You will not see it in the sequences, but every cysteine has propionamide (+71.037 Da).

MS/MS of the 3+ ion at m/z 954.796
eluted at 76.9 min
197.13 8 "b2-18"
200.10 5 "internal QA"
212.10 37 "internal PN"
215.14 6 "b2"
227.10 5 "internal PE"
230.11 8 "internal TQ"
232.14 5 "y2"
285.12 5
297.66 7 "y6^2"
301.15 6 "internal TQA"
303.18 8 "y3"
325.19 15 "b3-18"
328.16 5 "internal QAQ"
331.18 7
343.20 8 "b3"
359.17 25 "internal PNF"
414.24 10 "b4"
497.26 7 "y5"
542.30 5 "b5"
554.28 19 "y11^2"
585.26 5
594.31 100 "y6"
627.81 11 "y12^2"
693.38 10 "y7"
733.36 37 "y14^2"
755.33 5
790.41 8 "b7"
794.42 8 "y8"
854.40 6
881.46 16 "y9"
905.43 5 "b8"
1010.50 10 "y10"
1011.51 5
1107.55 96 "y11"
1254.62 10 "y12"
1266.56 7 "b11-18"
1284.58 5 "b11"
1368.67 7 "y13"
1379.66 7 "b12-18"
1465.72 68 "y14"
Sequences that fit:
#1 LTQAQTFDYSEIPNFPESTVPGHAGR 0.99
Mods: none | Chemical formula: C127H188N34O42 | Backbone bonds with an ion: 19 of 25

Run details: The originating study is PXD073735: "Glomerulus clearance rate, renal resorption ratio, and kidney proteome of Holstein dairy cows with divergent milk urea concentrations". The sample derives from Bos taurus. Digestion of the proteins employed trypsin. Tandem mass spectra were obtained on Q Exactive HF.